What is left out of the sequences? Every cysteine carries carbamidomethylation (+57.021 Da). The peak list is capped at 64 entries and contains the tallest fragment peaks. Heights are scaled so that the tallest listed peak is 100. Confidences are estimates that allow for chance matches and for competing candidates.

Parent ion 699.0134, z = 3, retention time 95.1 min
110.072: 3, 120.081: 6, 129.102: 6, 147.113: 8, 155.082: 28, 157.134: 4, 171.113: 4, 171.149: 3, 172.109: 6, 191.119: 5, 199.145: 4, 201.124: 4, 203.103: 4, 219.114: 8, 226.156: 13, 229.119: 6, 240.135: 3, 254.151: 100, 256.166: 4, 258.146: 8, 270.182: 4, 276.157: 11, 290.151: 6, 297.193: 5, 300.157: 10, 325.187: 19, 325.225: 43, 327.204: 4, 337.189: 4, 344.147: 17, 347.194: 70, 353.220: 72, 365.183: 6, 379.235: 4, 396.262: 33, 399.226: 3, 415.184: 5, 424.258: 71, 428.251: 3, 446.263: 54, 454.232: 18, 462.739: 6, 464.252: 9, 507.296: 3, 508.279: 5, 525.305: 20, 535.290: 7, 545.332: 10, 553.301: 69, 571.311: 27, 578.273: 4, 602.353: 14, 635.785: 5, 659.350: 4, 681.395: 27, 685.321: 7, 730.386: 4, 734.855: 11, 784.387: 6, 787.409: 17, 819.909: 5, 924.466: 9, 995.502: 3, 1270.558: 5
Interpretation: LDDLAVVVDCAHGAASSAAPR (good)
Monoisotopic mass: 2094.0164 Da | Cleavages seen: 14 of 20 | Taxon: Mycobacterium tuberculosis | Measured neutral mass: 2094.018 Da | Order taken from the database: L1-D2, A15-A18, A19-R21
Matched peaks: 110.072 = Imm-H; 172.109 = y3^2; 201.124 = a2; 229.119 = b2; 344.147 = b3; 462.739 = y10^2; 578.273 = y12^2; 635.785 = y13^2; 659.350 = y7; 685.321 = y14^2; 730.386 = y8; 734.855 = y15^2; 784.387 = y16^2; 787.409 = y9; 819.909 = y17^2; 924.466 = y10; 995.502 = y11; 1270.558 = y13

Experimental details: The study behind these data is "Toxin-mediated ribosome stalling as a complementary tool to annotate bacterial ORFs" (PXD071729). The sample comes from Mycobacterium tuberculosis H37Rv. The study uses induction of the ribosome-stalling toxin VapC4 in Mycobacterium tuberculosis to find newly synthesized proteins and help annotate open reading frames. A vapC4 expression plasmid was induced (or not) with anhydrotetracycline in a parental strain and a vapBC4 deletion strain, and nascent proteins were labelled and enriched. Protein cleavage by trypsin. Analysis was carried out on Orbitrap Eclipse.